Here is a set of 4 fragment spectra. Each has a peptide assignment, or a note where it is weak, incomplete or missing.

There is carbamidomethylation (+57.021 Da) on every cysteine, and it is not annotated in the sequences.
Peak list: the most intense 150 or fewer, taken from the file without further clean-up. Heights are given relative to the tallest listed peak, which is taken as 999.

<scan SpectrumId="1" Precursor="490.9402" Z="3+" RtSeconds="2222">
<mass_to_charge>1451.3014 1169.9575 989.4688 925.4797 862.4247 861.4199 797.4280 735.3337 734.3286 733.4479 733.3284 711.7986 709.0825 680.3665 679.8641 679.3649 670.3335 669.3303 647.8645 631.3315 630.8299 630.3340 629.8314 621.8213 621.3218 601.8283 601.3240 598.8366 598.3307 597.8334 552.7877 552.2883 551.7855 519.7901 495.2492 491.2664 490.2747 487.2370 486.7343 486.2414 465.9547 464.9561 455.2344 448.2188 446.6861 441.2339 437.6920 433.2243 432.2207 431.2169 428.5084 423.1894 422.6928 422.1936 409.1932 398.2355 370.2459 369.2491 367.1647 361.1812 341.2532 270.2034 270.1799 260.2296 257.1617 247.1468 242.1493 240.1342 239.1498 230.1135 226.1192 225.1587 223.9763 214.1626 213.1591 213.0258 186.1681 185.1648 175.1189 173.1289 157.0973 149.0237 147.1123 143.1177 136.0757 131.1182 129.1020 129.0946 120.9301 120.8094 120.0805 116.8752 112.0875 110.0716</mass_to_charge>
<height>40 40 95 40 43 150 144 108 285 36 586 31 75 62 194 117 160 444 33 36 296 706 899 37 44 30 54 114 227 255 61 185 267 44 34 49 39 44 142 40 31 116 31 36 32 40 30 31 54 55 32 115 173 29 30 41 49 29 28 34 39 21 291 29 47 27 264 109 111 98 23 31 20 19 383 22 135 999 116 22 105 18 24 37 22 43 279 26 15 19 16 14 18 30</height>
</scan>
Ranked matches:
* IVGVLQKPQM(ox)GER, 99%
Error: -2.5 ppm
Cleavages seen: 9 of 12
From protein: Circadian-associated transcriptional repressor (CIART, Q8N365)
Order taken from the database: P8-M10, G11-E12
Assigned peaks: [(112.0875, "R-NH3 immonium"), (129.1020, "internal VG-CO"), (157.0973, "internal VG"), (175.1189, "y1+"), (185.1648, "a2+"), (186.1681, "a2+ M+1"), (213.1591, "b2+"), (214.1626, "b2+ M+1"), (226.1192, "internal PQ"), (242.1493, "internal LQ"), (257.1617, "internal QK"), (270.1799, "b3+"), (341.2532, "a4+"), (361.1812, "y3+"), (367.1647, "y6++"), (369.2491, "b4+"), (370.2459, "internal LQK"), (398.2355, "internal GVLQ"), (431.2169, "y7++"), (486.2414, "y8-H2O++"), (486.7343, "y8-NH3++"), (487.2370, "y8-NH3++ M+1"), (495.2492, "y8++"), (519.7901, "y9-CH4SO++"), (551.7855, "y9++"), (552.2883, "y9++ M+1"), (552.7877, "y9++ M+2"), (597.8334, "y11-CH4SO++"), (598.3307, "y11-CH4SO++ M+1"), (598.8366, "y11-CH4SO++ M+2"), (601.3240, "y10++"), (601.8283, "y10++ M+1"), (621.3218, "y11-NH3++"), (621.8213, "y11-NH3++ M+1"), (629.8314, "y11++"), (630.3340, "y11++ M+1"), (630.8299, "y11++ M+2"), (631.3315, "y11++ M+3"), (669.3303, "y6-CH4SO+"), (670.3335, "y6-CH4SO+ M+1"), (679.3649, "y12++"), (679.8641, "y12++ M+1"), (680.3665, "y12++ M+2"), (733.3284, "y6+"), (734.3286, "y6+ M+1"), (735.3337, "y6+ M+2"), (797.4280, "y7-CH4SO+"), (861.4199, "y7+"), (862.4247, "y7+ M+1"), (925.4797, "y8-CH4SO+"), (989.4688, "y8+")]

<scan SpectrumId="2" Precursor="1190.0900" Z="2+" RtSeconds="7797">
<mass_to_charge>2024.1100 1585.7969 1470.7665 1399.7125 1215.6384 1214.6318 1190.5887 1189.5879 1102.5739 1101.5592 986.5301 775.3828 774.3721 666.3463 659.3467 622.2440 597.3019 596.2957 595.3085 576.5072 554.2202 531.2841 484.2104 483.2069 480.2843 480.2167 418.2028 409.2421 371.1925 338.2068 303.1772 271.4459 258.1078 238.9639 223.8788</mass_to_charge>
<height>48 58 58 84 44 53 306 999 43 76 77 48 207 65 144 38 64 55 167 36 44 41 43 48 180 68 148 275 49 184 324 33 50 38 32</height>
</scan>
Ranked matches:
* (pyro)-QILAADAGADAGQLDLVDQIDQR, 99%
Error: -2.5 ppm
Cleavages seen: 16 of 22
From protein: Zinc finger and BTB domain-containing protein 7A (ZBTB7A, O95365)
Order taken from the database: Q1-L3, G8-A9, G12-Q13, L16-V17, Q22-R23
Assigned peaks: [(258.1078, "internal AAD"), (303.1772, "y2+"), (338.2068, "b3+"), (371.1925, "internal LAAD"), (409.2421, "b4+"), (418.2028, "y3+"), (480.2843, "b5+"), (531.2841, "y4+"), (595.3085, "b6+"), (659.3467, "y5+"), (666.3463, "b7+"), (774.3721, "y6+"), (986.5301, "y8+"), (1101.5592, "y9+"), (1214.6318, "y10+"), (1215.6384, "y10+ M+1"), (1399.7125, "y12+"), (1470.7665, "y13+"), (1585.7969, "y14+")]

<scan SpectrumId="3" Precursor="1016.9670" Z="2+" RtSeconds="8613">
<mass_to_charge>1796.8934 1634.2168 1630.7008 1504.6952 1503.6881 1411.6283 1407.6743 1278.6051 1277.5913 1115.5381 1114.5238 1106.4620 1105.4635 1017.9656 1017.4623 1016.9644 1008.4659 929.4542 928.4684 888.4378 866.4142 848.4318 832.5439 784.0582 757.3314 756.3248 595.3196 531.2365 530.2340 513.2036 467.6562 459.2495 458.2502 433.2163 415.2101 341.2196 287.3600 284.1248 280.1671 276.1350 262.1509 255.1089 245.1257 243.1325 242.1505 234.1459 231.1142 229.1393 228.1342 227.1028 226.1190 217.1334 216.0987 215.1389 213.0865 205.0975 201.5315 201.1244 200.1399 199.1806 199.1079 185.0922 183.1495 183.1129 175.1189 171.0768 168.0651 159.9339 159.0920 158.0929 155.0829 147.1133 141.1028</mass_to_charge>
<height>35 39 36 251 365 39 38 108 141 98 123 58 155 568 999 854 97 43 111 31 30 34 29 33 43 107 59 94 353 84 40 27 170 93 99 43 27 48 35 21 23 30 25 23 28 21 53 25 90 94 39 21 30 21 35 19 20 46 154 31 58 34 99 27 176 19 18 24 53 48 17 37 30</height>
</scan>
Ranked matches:
* (pyro)-QFRDPEYGEWFGYLSR, 99%
Error: +3.9 ppm
Cleavages seen: 8 of 15
From protein: N-acylglucosamine 2-epimerase (RENBP, P51606)
Order taken from the database: Q1-R3, P5-E6, G8-E9, W10-F11, G12-L14
Assigned peaks: [(158.0929, "y1-NH3+"), (159.0920, "W immonium"), (175.1189, "y1+"), (183.1129, "internal LS-H2O"), (185.0922, "internal DP-CO"), (199.1079, "internal PE-CO"), (201.1244, "internal LS"), (205.0975, "internal FG"), (213.0865, "internal DP"), (227.1028, "internal PE"), (231.1142, "a2+"), (245.1257, "y2-NH3+"), (262.1509, "y2+"), (415.2101, "b3+"), (513.2036, "b4-NH3+"), (530.2340, "b4+"), (531.2365, "b4+ M+1"), (595.3196, "y5+"), (756.3248, "b6+"), (757.3314, "b6+ M+1"), (928.4684, "y7+"), (1016.9644, "precursor++"), (1017.4623, "precursor++ M+1"), (1017.9656, "precursor++ M+2"), (1105.4635, "b9+"), (1106.4620, "b9+ M+1"), (1114.5238, "y9+"), (1277.5913, "y10+"), (1278.6051, "y10+ M+1"), (1503.6881, "y12+"), (1504.6952, "y12+ M+1")]

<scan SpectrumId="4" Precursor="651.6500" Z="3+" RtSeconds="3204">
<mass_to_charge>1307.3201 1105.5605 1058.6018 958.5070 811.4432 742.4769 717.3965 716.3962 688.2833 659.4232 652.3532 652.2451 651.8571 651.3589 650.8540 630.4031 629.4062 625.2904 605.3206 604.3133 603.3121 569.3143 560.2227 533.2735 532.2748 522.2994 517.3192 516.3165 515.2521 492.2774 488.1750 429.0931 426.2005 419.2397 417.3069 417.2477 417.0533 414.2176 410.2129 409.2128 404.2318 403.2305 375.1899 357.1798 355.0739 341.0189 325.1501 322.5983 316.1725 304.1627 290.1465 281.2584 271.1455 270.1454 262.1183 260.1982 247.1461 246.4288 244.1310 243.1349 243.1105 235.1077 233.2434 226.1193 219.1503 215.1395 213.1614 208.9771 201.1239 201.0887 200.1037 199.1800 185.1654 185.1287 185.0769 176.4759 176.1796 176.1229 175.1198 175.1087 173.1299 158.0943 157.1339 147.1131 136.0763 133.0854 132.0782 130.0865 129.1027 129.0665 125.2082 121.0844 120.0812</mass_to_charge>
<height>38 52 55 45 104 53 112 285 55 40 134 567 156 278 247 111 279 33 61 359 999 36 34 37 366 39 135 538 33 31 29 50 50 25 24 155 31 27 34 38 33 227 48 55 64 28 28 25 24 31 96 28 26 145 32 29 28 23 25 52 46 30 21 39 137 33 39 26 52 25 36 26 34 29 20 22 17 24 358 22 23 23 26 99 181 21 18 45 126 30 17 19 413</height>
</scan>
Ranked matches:
* SSLSSAQADFNQLAELDR isolated at M+1, 80%
* SSLSSAQ(deam)ADFNQLAELDR, 5%
The extra dalton could be deamidation or an isotope peak.
From protein: Spectrin alpha chain, non-erythrocytic 1 (SPTAN1, Q13813)
Assigned peaks, taking the likeliest candidate: [(120.0812, "F immonium"), (121.0844, "F immonium M+1"), (157.1339, "internal LA-CO"), (158.0943, "y1-NH3+"), (173.1299, "internal SL-CO"), (175.1198, "y1+"), (176.1229, "y1+ M+1"), (185.1287, "internal LA"), (200.1037, "internal AQ"), (201.0887, "internal AE"), (201.1239, "internal SL"), (215.1395, "internal EL-CO"), (243.1105, "internal NQ"), (243.1349, "internal EL"), (262.1183, "internal FN"), (270.1454, "b3-H2O+"), (290.1465, "y2+"), (357.1798, "b4-H2O+"), (375.1899, "b4+"), (403.2305, "y3+"), (404.2318, "y3+ M+1"), (414.2176, "y7-NH3++"), (515.2521, "b6-H2O+"), (532.2748, "y4+"), (533.2735, "y4+ M+1"), (603.3121, "y5+"), (604.3133, "y5+ M+1"), (605.3206, "y5+ M+2"), (716.3962, "y6+"), (717.3965, "y6+ M+1"), (958.5070, "y8+"), (1105.5605, "y9+")]

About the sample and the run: The specimen is from Homo sapiens. The protease used was trypsin. Fragmentation was done with HCD.